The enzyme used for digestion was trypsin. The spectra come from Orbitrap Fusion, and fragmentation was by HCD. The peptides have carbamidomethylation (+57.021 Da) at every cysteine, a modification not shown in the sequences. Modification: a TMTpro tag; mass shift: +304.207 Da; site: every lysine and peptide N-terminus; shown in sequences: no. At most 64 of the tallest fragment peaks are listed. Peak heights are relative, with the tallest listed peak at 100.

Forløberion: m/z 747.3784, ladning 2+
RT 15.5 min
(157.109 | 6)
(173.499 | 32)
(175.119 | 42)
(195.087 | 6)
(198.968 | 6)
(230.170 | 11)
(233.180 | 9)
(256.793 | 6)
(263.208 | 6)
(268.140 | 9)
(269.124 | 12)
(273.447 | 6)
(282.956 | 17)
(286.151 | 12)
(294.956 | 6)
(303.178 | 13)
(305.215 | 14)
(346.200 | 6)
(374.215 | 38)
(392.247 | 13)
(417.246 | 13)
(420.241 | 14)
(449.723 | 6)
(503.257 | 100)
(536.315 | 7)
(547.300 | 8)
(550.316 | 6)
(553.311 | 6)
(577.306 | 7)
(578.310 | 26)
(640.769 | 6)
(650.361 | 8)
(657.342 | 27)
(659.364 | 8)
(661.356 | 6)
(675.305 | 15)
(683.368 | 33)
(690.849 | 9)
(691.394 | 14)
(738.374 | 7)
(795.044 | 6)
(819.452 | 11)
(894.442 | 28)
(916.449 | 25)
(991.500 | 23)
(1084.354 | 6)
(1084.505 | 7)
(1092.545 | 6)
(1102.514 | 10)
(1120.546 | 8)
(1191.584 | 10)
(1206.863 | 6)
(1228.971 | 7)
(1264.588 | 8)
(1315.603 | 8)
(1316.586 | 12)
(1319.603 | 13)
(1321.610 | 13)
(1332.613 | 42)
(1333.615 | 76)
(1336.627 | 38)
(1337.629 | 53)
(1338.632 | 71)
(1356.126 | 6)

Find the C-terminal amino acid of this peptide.
Arginine, symbol R.

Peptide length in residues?
The peptide has 11 residues.

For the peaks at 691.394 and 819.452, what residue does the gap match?
Observed 128.058, residue mass 128.059, matched to glutamine (Q).

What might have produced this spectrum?
SGELQGDEAQR, confident, 99%

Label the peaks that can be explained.
503.257 y_4, 175.119 y_1, 374.215 y_3, 578.310 b_3, 916.449 y_8, 991.500 b_7, 675.305 y_6, 691.394 b_4, 305.215 tag ion, 392.247 b_1, 303.178 y_2, 286.151 y_2-NH3, 819.452 b_5, 1102.514 y_10, 1191.584 b_9, 1120.546 b_8, 738.374 prec-H2O++, 1084.505 y_10-H2O, 550.316 a_3, 1092.545 a_8, 157.109 y_1-H2O, 449.723 y_8-H2O++

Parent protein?
Solute carrier organic anion transporter family member 3A1 (Slco3a1, Q99N02), residues 15 to 25.

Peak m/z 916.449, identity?
For m/z 916.449, the assignment is y_8: the last 8 residues (LQGDEAQR), charge 1+.